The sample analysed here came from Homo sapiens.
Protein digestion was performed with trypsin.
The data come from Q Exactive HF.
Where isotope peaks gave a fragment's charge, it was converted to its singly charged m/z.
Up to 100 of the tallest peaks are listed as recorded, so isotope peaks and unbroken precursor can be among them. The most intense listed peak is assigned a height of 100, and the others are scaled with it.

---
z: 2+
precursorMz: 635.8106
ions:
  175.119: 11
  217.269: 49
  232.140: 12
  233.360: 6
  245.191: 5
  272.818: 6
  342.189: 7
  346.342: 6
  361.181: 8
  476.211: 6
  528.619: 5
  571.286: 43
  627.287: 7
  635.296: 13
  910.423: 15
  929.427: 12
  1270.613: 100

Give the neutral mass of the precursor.
With 1.00728 as the proton mass, (m/z − 1.00728) × 2 = 1269.607 Da.

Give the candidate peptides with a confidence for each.
ANRPLQDDEGR
Probability: 0.99

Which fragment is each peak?
175.12 -> y(1), 232.14 -> y(2), 342.19 -> b(3), 361.18 -> y(3), 476.21 -> y(4), 627.29 -> precursor-17^2, 910.42 -> b(8), 929.43 -> y(8), 1270.61 -> precursor

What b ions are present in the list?
b3 and b8.

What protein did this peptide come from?
U5 small nuclear ribonucleoprotein 200 kDa helicase (SNRNP200, O75643), residues 1691 to 1701.

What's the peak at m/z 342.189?
The annotation at m/z 342.189 is b(3), which stands for the first 3 residues (ANR), charge 1+.

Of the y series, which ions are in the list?
y1, y2, y3, y4 and y8.